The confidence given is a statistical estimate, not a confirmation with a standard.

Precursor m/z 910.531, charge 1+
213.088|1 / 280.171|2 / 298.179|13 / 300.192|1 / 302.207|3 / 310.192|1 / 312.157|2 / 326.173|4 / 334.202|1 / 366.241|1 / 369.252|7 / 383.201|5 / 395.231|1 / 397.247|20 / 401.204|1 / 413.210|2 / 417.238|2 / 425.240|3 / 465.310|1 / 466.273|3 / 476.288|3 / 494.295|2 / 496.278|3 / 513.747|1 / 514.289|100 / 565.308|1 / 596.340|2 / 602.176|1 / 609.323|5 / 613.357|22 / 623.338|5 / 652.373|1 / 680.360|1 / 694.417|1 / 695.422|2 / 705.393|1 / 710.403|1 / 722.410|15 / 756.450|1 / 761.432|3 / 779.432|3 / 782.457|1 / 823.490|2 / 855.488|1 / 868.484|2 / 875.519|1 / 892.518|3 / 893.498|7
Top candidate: SPIVPDLGL
Est. probability: 0.99
Other candidates: -
PTMs: none
Matched intensity: 84%
Species: Homo sapiens
Observed mass: 909.524 Da
Order not fixed by the main ion series: P2-I3
Peak labels:
int. PD	213.09
b3	298.18
y3	302.21
int. VPD	312.16
int. PDL	326.17
a4	369.25
b4	397.25
y4	417.24
int. IVPD	425.24
b5-H2O	476.29
b5	494.30
y5-H2O	496.28
y5	514.29
b6	609.32
y6	613.36
a7	694.42
b7	722.41
b8-H2O	761.43
b8	779.43
y8	823.49
p-H2O	892.52
p-NH3	893.50

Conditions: In terms of species, the sample is from Homo sapiens. Sample conditions: material: pancreatic islets; clinical group: non-diabetic donor; treatment: none (untreated); extract: HLA class I-bound peptides (W6/32 immunoprecipitation). The peptides went into the measurement without being digested by a protease. Measurements were performed with timsTOF SCP as the instrument.